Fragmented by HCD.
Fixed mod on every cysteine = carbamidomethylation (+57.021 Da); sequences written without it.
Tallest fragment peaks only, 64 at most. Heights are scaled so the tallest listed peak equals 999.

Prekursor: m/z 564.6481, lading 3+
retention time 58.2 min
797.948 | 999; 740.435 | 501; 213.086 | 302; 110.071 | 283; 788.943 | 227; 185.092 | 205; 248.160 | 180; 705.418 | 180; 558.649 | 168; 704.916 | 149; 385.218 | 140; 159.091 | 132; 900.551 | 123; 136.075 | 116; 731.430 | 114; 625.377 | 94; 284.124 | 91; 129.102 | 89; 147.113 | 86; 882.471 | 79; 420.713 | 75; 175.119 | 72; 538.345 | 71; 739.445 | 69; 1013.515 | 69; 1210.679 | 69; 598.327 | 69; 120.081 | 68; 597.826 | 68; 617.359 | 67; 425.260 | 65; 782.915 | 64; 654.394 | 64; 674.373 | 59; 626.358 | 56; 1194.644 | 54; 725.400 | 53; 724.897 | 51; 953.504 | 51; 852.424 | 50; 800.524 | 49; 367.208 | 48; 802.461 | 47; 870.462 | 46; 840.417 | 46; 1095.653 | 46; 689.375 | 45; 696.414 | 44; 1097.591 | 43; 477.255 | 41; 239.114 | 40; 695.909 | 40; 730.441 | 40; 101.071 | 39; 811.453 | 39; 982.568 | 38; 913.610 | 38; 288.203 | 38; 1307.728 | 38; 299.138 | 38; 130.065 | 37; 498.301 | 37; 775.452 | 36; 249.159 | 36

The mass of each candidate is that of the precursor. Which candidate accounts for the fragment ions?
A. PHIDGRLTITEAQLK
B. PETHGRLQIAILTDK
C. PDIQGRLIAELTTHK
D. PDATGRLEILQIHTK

D

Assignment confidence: fairly confident, 90%
Peak assignments: [(797.948, "y14^2+"), (740.435, "y13^2+"), (213.086, "b2"), (110.071, "immonium H"), (788.943, "y14-H2O^2+"), (185.092, "a2"), (248.160, "y2"), (705.418, "y12^2+ isotope"), (558.649, "precursor-H2O^3+"), (704.916, "y12^2+"), (385.218, "y3"), (731.430, "y13-H2O^2+"), (284.124, "b3"), (129.102, "y1-H2O"), (147.113, "y1"), (420.713, "b8^2+"), (739.445, "y6"), (598.327, "b11^2+ isotope"), (597.826, "b11^2+"), (654.394, "y11^2+"), (626.358, "y5"), (1194.644, "b11"), (953.504, "b9"), (367.208, "y3-H2O"), (840.417, "b8"), (696.414, "y12-H2O^2+ isotope"), (477.255, "b9^2+"), (239.114, "int(HT)"), (695.909, "y12-H2O^2+"), (101.071, "immonium Q"), (1307.728, "b12"), (498.301, "y4")]